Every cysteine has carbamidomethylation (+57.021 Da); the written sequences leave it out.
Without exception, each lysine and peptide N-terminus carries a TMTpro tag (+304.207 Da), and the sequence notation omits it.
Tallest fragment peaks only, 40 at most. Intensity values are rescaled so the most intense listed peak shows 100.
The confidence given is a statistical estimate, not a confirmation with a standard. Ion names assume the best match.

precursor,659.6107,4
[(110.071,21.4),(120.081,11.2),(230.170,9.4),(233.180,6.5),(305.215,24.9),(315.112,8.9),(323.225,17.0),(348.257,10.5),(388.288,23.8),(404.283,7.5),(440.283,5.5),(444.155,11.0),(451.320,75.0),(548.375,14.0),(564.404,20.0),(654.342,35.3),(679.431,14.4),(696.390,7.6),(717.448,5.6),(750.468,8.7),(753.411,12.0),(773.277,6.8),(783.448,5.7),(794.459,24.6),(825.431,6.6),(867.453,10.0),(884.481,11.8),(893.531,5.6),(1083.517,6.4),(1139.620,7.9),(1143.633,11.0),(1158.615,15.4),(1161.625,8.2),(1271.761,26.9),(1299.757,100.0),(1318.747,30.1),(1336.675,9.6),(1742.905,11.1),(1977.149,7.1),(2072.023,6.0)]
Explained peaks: imm(F) 120.081, intact tag 305.215, int(PGC) 315.112, int(PGCE) 444.155, y1 451.320, y2 564.404, b3 654.342, y3 679.431, b4 753.411, y4 794.459, b5 867.453, y5 893.531, a6 1271.761, b6 1299.757, y9 1336.675, b10 1742.905, b13 2072.023
Candidate sequences:
#1 SFDVNKPGCEVDDLK (prob. 99%)
Modified residues: only the fixed ones
Chemical formula: C97[13C]21H190N22[15N]6O36S
Monoisotopic mass: 2634.4145 Da
Mass error: -0.3 ppm
Explained intensity: 61%
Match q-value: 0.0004
Precursor neutral mass: 2634.414 Da

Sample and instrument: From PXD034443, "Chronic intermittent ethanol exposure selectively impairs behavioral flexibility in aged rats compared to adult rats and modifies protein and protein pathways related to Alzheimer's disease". Sample from Rattus norvegicus. The sample: material: hippocampus; time: aged (70 weeks old at start); tmt mix: ethanol gavage and water gavage rats; fraction: 2. Digestion was done with trypsin. Tandem mass spectra were obtained on Q Exactive HF.